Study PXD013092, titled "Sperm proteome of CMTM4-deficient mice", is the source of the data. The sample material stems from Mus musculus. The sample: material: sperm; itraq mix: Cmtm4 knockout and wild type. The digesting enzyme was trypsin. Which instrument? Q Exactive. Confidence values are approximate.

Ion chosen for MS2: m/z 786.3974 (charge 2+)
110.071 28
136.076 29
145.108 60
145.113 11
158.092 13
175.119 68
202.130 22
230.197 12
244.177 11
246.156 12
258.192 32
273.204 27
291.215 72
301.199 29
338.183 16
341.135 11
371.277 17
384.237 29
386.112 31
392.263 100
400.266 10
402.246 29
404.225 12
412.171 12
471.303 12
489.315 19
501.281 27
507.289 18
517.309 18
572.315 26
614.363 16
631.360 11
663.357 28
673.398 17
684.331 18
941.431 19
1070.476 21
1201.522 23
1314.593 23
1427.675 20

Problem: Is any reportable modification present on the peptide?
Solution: Yes, it carries an iTRAQ 4-plex tag on the N-terminus.

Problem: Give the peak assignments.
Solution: 175.119 y1; 684.331 y6; 941.431 y8; 1070.476 y9; 1201.522 y10; 1314.593 y11; 258.192 b1; 371.277 b2; 631.360 b4; 158.092 y1-NH3; 230.197 a1; 136.076 immonium Y; 145.108 cleaved tag

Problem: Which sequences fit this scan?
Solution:
1) [iTRAQ4plex]-LLMEQETSAYSR 0.99

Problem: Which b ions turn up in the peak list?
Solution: b1, b2 and b4.